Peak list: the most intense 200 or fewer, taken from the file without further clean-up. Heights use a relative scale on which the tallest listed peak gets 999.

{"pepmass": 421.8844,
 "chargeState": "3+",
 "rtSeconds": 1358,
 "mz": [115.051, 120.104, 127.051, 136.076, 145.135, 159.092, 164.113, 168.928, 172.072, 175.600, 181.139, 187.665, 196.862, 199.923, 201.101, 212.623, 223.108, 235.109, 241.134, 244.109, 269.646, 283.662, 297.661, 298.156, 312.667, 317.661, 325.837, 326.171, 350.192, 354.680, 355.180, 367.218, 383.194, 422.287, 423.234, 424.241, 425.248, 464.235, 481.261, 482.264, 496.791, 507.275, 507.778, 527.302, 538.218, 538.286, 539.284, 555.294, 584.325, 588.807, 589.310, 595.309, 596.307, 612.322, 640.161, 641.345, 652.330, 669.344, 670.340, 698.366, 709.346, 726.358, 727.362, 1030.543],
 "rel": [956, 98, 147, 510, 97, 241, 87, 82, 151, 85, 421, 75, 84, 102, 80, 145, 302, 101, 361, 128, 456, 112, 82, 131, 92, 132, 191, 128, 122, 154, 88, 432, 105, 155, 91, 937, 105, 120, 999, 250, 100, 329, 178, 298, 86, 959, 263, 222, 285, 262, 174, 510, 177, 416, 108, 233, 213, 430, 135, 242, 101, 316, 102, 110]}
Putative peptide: HGK(+4)GGGGGGGGGESGK(+4)
ID confidence: 40%
Also possible: something unlisted (60%)
Marked peaks:
115.051 GG internal
164.113 b3++
172.072 GGG internal
212.623 y4++
241.134 y5++
269.646 y6++
297.661 b8-H2O++
298.156 y7++
317.661 y8-H2O++
354.680 b10-H2O++
355.180 b10-H2O++ isotope
383.194 b11-H2O++
424.241 y4+
425.248 y4+ isotope
464.235 y5-NH3+
481.261 y5+
482.264 y5+ isotope
527.302 a7+
538.286 y6+
539.284 y6+ isotope
555.294 b7+
584.325 a8+
595.309 y7+
596.307 y7+ isotope
612.322 b8+
641.345 a9+
652.330 y8+
669.344 b9+
698.366 a10+
709.346 y9+
726.358 b10+
727.362 b10+ isotope

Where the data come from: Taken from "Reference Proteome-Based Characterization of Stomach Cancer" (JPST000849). The sample comes from Homo sapiens. Sample conditions: strain: MKN-45; material: cells; health: stomach cancer; fraction: fraction 7. Proteolysis was carried out with trypsin. The instrument was Q Exactive, and the fragmentation method was HCD.